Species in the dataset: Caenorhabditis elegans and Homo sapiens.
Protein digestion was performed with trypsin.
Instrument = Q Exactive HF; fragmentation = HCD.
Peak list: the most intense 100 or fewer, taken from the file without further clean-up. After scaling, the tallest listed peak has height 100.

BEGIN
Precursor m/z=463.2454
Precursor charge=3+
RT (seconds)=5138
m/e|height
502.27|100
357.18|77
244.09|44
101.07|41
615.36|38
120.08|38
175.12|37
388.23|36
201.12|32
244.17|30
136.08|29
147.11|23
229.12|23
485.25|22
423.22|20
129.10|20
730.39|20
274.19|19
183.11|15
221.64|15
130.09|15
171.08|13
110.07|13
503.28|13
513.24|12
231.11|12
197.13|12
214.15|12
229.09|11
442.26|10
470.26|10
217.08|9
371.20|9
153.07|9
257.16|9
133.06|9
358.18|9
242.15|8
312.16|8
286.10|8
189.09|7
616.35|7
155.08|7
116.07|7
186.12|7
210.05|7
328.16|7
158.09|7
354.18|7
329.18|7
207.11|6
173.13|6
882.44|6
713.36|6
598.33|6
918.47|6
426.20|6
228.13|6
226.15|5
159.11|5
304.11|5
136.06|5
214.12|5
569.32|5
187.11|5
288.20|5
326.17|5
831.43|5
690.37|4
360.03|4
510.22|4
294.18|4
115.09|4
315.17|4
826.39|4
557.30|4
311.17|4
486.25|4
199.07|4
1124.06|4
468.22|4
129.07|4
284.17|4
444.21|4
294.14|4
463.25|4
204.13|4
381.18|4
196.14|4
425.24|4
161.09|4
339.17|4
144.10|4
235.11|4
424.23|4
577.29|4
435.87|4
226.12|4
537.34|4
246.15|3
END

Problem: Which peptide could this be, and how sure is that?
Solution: LDQISTDLNNVR (0.99)

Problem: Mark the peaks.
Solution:
175.12 y1
274.19 y2
388.23 y3
502.27 y4
615.36 y5
730.39 y6
831.43 y7
918.47 y8
229.12 b2
357.18 b3
470.26 b4
557.30 b5
158.09 y1-NH3
257.16 y2-NH3
371.20 y3-NH3
485.25 y4-NH3
598.33 y5-NH3
713.36 y6-NH3
339.17 b3-H2O
201.12 a2
329.18 a3
442.26 a4
161.09 ST-CO internal
171.08 ST-H2O internal
186.12 NV-CO internal
189.09 ST internal
199.07 TD-H2O internal
214.12 NV internal
214.15 QI-CO internal
217.08 TD internal
228.13 LN internal
229.09 NN internal
242.15 QI internal
244.09 DQ internal
286.10 STD-H2O internal
304.11 STD internal
328.16 NNV internal
444.21 DQIS internal
101.07 immonium Q
358.18 b3+i
486.25 y4-NH3+i
503.28 y4+i